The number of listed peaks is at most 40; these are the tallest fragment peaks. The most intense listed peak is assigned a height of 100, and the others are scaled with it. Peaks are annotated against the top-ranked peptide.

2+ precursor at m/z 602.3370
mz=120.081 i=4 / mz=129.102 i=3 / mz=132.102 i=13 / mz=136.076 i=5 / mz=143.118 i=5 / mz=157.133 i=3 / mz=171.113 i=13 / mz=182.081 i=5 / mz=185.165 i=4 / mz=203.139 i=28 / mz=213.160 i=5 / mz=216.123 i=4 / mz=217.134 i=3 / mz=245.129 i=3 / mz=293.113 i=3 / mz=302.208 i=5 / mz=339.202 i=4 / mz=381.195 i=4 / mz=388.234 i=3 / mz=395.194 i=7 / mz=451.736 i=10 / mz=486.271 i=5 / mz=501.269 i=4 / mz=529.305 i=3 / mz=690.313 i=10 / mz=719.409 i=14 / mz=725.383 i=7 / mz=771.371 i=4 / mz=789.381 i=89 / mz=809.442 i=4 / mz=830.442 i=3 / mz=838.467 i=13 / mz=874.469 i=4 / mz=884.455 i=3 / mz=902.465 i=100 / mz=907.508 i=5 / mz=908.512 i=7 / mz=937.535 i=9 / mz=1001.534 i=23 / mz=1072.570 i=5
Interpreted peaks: 132.102 is y1 +L, 203.139 is y2 +A, 302.208 is y3 +V, 690.313 is b6, 789.381 is b7 +V, 395.194 is b7(2+), 902.465 is b8 +I, 451.736 is b8(2+), 1001.534 is b9 +V, 501.269 is b9(2+), 1072.570 is b10 +A, 725.383 is b7-CH4SO, 771.371 is b7-H2O, 838.467 is b8-CH4SO, 884.455 is b8-H2O, 937.535 is b9-CH4SO, 874.469 is a8, 143.118 is internal VA-CO, 171.113 is internal VA, 185.165 is internal VI-CO, 213.160 is internal VI
Putative peptide: KM[Oxidation]LDEGVIVAL
Estimated probability: 99%
PTMs: oxidation on M2
Elemental formula: C53H94N12O17S
Theoretical neutral mass: 1202.6581 Da
Error: +1.2 ppm
Matched intensity: 81%
Cleavages seen: 5 of 10
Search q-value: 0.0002
Order taken from the database: K1-G6

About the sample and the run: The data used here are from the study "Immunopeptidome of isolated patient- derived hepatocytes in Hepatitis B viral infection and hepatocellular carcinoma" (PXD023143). Species: Homo sapiens. Experimental condition: extract: HLA-I bound peptides (immunoprecipitation). Protease treatment was omitted before the peptides were measured. Spectra from Orbitrap Fusion Lumos, fragmentation method HCD.